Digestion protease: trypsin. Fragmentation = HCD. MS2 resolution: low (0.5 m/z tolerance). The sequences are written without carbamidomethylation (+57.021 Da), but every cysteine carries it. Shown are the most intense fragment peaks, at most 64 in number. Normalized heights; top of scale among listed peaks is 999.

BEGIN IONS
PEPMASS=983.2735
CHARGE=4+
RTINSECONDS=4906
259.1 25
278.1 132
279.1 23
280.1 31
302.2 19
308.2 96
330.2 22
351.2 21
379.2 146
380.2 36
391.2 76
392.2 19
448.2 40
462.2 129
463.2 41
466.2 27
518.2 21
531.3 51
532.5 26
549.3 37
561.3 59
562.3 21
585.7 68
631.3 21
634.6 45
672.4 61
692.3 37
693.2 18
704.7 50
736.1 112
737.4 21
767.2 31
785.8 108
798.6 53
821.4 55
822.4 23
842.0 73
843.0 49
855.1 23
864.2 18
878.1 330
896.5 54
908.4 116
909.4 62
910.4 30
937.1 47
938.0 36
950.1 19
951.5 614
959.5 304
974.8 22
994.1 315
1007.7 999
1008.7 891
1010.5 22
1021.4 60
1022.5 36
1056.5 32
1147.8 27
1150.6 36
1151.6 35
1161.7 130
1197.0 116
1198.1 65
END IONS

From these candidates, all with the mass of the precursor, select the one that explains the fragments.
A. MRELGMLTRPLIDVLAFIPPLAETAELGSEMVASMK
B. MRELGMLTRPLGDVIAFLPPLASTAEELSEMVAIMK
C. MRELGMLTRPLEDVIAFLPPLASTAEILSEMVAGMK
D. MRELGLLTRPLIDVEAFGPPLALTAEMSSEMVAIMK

Selected: B, MRELGMLTRPLGDVIAFLPPLASTAEELSEMVAIMK. Tally of matched b and y ions: 2 for A, 22 for B, 10 for C and 11 for D.

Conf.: almost certain, 99%
Ions assigned:
y2 278.1
y3 391.2
y3 isotope 392.2
y4 462.2
y4 isotope 463.2
y5 561.3
y5 isotope 562.3
y6 692.3
y6 isotope 693.2
b13^2 736.1
b14^2 785.8
y7 821.4
y7 isotope 822.4
b15^2 842.0
y8 908.4
y8 isotope 909.4
b18^2 1007.7
y9 1021.4
y9 isotope 1022.5
y10 1150.6
b22^2 1197.0